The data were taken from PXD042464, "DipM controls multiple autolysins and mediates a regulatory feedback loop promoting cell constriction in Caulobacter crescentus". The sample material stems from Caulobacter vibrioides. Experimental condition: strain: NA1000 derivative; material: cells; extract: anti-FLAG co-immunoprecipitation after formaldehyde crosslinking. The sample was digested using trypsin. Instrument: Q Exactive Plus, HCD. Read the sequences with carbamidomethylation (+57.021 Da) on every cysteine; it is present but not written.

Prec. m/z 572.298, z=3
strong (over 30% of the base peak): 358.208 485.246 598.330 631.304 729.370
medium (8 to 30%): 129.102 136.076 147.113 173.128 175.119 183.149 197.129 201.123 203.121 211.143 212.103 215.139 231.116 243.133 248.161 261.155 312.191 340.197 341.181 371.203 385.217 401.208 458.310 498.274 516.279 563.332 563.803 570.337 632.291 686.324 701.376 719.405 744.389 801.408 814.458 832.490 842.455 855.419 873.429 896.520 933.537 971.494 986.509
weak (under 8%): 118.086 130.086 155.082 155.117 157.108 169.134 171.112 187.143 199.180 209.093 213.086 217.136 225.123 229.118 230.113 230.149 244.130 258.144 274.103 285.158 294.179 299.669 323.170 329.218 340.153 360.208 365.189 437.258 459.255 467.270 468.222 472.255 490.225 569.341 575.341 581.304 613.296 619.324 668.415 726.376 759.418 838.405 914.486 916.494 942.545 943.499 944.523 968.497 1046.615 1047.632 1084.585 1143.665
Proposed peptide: RVDNLMIELDGTPNK
Est. probability: 99%
Chemical formula: C72H123N21O25S; Calculated monoisotopic mass: 1713.8720 Da; Matched intensity: 64%; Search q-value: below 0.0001; Source protein: Enolase (eno, B8GW68); Taxon: Caulobacter vibrioides
Marked peaks:
* 147.113 = y1
* 261.155 = y2
* 358.208 = y3
* 459.255 = y4
* 516.279 = y5
* 631.304 = y6
* 744.389 = y7
* 873.429 = y8
* 986.509 = y9
* 371.203 = b3
* 485.246 = b4
* 598.330 = b5
* 299.669 = b5²⁺
* 729.370 = b6
* 365.189 = b6²⁺
* 842.455 = b7
* 971.494 = b8
* 1084.585 = b9
* 129.102 = y1-H2O
* 130.086 = y1-NH3
* 244.130 = y2-NH3
* 340.197 = y3-H2O
* 341.181 = y3-NH3
* 613.296 = y6-H2O
* 726.376 = y7-H2O
* 855.419 = y8-H2O
* 968.497 = y9-H2O
* 468.222 = b4-NH3
* 581.304 = b5-NH3
* 570.337 = a5
* 701.376 = a6
* 814.458 = a7
* 943.499 = a8
* 201.123 = internal LD-CO
* 212.103 = internal PN
* 215.139 = internal IE-CO
* 225.123 = internal IE-H2O
* 229.118 = internal LD
* 243.133 = internal IE
* 274.103 = internal DGT
* 472.255 = internal NLMI